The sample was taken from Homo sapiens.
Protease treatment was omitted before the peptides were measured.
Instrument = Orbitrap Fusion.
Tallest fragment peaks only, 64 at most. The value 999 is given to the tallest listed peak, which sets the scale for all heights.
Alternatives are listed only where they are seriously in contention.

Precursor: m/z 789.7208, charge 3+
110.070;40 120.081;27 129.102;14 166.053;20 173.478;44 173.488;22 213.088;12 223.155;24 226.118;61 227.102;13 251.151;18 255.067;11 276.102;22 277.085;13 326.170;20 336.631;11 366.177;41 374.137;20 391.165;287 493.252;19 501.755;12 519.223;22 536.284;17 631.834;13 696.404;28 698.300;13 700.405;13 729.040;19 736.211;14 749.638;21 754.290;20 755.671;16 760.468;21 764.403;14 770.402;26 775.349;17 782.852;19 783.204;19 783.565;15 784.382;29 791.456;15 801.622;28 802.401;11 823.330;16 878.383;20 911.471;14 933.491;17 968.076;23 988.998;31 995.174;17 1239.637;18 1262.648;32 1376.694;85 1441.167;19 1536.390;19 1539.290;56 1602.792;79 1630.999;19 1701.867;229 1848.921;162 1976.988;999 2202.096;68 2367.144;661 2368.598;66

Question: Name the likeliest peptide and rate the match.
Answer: HLDPSLTHTIFNPEVFQPQM[+15.9949]
Probability correct: 0.99

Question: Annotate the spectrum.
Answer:
110.070 imm H
120.081 imm F
166.053 y1
213.088 internal-DP
223.155 a2
226.118 internal-QP
227.102 internal-PE
251.151 b2
276.102 y2-18
277.085 y2-17
326.170 internal-LDP
366.177 b3
374.137 y3-17
391.165 y3
501.755 b9(2+)
519.223 y4
536.284 internal-PSLTH
631.834 b11(2+)
988.998 b17(2+)
1262.648 b11
1376.694 b12
1602.792 b14
1701.867 b15
1848.921 b16
1976.988 b17
2202.096 b19
2367.144 precursor

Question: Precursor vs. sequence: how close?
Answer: With a calculated m/z of 789.7194, the error comes to +1.7 ppm.